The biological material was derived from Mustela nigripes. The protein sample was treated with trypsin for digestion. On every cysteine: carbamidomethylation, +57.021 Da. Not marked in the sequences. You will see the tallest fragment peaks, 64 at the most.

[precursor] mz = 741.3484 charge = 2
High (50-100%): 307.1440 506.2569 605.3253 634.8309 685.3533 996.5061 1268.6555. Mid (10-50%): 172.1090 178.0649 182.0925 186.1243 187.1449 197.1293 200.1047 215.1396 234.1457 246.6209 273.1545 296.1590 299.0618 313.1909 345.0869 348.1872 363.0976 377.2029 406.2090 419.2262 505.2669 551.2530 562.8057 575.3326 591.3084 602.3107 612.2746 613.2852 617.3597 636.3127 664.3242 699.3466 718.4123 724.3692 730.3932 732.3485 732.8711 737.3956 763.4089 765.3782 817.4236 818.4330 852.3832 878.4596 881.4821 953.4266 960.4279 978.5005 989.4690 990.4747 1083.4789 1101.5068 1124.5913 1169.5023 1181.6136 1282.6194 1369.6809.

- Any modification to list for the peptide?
  No, there is none to report.

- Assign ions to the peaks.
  {"a2": 172.1090, "b2-H2O": 182.0925, "b2": 200.1047, "b3-NH3": 296.1590, "b3": 313.1909, "y3": 377.2029, "y4": 505.2669, "b6-NH3": 613.2852, "y5": 636.3127, "b7-H2O": 699.3466, "p-H2O^2": 732.3485, "y7": 852.3832, "y8": 953.4266, "y10": 1169.5023}

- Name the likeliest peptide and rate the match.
  1. QALSETSEMQTEK: fairly confident, 90%

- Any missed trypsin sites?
  Count: 0.

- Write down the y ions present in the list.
  y3, y4, y5, y7, y8 and y10.

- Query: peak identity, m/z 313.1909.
  m/z 313.1909 corresponds to b3, i.e. the first 3 residues (QAL), charge 1+.